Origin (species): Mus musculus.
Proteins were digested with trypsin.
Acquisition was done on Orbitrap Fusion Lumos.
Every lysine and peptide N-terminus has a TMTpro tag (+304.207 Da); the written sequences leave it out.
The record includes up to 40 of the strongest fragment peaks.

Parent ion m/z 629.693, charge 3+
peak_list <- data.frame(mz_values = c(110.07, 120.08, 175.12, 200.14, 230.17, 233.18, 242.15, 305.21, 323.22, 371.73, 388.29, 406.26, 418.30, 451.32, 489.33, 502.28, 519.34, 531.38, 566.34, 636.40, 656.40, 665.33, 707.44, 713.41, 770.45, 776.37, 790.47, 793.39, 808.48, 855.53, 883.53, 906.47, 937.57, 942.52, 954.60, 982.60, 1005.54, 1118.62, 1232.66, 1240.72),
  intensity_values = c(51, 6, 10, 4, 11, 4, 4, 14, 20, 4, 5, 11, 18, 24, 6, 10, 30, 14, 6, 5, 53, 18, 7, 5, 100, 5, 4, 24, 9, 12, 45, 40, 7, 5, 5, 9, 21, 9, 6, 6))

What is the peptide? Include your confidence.
- LAFATHGATFDK [near certain, 99%]

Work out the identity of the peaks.
110.07 (immonium H); 120.08 (immonium F); 305.21 (intact tag); 418.30 (b1); 451.32 (y1); 489.33 (b2); 566.34 (y2); 636.40 (b3); 707.44 (b4); 713.41 (y3); 790.47 (b5-H2O); 808.48 (b5); 942.52 (y6)